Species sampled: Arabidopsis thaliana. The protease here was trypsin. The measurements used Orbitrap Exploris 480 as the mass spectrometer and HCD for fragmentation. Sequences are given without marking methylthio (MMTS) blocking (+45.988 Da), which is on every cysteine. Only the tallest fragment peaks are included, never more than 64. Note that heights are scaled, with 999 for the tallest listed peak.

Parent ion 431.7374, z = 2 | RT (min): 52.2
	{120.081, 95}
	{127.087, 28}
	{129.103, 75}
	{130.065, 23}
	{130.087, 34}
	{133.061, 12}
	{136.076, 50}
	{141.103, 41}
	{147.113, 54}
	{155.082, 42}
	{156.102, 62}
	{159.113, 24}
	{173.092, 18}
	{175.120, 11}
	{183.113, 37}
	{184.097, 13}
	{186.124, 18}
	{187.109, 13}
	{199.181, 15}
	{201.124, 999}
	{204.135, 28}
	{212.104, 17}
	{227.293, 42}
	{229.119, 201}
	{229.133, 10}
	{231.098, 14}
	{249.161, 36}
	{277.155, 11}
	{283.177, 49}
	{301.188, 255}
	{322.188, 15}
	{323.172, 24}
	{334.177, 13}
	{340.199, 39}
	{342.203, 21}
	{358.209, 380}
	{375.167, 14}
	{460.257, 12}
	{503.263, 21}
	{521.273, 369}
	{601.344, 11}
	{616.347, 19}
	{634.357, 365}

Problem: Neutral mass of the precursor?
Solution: 861.460 Da, where the mass equals 2 times (m/z − 1.00728).

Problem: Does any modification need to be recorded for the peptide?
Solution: None to report.

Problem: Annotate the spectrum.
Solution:
147.113	y1 +K
204.135	y2 +G
301.188	y3 +P
358.209	y4 +G
521.273	y5 +Y
634.357	y6 +I
229.119	b2 +DI
342.203	b3 +I
129.103	y1-H2O
130.087	y1-NH3
186.124	y2-H2O
187.109	y2-NH3
283.177	y3-H2O
340.199	y4-H2O
201.124	a2
127.087	int. GP-CO
155.082	int. GP
212.104	int. GPG
249.161	int. IY-CO
277.155	int. IY
334.177	int. IYG
375.167	int. YGPG
136.076	immonium Y

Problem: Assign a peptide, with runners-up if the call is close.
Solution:
  DIIYGPGK: 99%

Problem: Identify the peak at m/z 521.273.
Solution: Peak at m/z 521.273, assigned y5: the last 5 residues (YGPGK), charge 1+.

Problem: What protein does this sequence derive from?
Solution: Branched-chain-amino-acid aminotransferase-like protein 2 (At5g27410, Q9ASR4), residues 66 to 73; number of other genes with the same peptide: 3.

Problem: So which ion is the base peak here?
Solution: For m/z 201.124, the assignment is a2: the first 2 residues (DI), charge 1+, minus CO.

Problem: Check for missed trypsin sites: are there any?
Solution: No.